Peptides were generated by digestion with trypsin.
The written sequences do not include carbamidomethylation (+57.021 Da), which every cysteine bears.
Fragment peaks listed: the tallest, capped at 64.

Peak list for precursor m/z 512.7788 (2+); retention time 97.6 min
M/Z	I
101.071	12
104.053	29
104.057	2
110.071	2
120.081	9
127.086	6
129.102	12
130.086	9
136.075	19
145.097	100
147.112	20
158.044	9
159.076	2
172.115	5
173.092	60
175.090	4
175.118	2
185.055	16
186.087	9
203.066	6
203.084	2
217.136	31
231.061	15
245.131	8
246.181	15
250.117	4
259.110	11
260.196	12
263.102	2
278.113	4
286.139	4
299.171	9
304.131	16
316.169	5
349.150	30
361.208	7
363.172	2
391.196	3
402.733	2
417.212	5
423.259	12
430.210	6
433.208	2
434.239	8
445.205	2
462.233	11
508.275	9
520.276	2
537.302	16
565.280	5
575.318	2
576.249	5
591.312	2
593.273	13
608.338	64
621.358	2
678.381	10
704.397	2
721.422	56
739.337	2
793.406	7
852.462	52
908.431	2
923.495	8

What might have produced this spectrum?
{"TAMIANYLK": 0.99}

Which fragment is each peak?
104.053 = Imm-M; 129.102 = y1-H2O; 130.086 = y1-NH3; 136.075 = Imm-Y; 145.097 = a2; 147.112 = y1; 173.092 = b2; 175.090 = internal AM-CO; 186.087 = internal AN; 203.084 = internal AM; 217.136 = internal MI-CO; 245.131 = internal MI; 250.117 = internal NY-CO; 260.196 = y2; 278.113 = internal NY; 299.171 = internal IAN; 304.131 = b3; 316.169 = internal AMI; 349.150 = internal ANY; 391.196 = internal NYL; 417.212 = b4; 423.259 = y3; 430.210 = internal MIAN; 462.233 = internal IANY; 520.276 = y4-NH3; 537.302 = y4; 591.312 = y5-NH3; 608.338 = y5; 704.397 = y6-NH3; 721.422 = y6; 852.462 = y7; 923.495 = y8

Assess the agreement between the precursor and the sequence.
Calculated m/z: 512.7784; error: +0.7 ppm.

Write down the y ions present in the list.
y1, y2, y3, y4, y5, y6, y7 and y8.

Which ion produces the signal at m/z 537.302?
The peak at m/z 537.302 is y4: the last 4 residues (NYLK), charge 1+.